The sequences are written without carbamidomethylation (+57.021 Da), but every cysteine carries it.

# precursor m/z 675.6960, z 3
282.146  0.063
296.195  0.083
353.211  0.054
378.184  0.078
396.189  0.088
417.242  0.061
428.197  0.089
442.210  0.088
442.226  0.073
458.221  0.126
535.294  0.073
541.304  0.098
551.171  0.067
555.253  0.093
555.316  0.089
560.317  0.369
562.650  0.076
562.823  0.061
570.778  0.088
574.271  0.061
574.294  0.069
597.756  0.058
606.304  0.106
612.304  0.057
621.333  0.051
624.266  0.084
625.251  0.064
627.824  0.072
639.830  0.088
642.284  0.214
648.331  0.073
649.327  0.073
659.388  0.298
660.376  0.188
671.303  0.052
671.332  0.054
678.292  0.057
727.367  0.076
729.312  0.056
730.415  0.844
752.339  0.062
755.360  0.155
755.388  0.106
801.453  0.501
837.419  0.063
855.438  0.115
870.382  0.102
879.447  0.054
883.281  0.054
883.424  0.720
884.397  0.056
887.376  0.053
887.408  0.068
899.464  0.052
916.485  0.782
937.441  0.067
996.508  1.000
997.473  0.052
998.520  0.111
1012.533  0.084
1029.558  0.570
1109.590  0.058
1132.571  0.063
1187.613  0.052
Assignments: 378.18 [b7++], 442.21 [b8++], 555.25 [b5], 560.32 [y5], 562.82 [y11-H2O++], 624.27 [b6-H2O], 625.25 [b6-NH3], 639.83 [b12-NH3++], 642.28 [b6], 648.33 [b12++], 659.39 [y6], 727.37 [a7], 730.42 [y7], 755.36 [b7], 801.45 [y8], 883.42 [b8], 899.46 [y17++], 916.49 [y9], 996.51 [b9], 1012.53 [y10-NH3], 1029.56 [y10], 1109.59 [b10]
Sequences that fit:
#1 ARPDDSLQLIDAAVTNAVR | confident
Modified residues: none
Formula: C85H145N27O30
Matched intensity: 67%
Cleavages seen: 11 of 18
Species: Caulobacter vibrioides
Order not fixed by the main ion series: A1-R2, P3-D5, T15-R19

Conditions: The sample under study is from Caulobacter vibrioides NA1000. Sample details: strain: NA1000; medium: PYE. Proteins were digested with trypsin. Instrument = timsTOF Pro.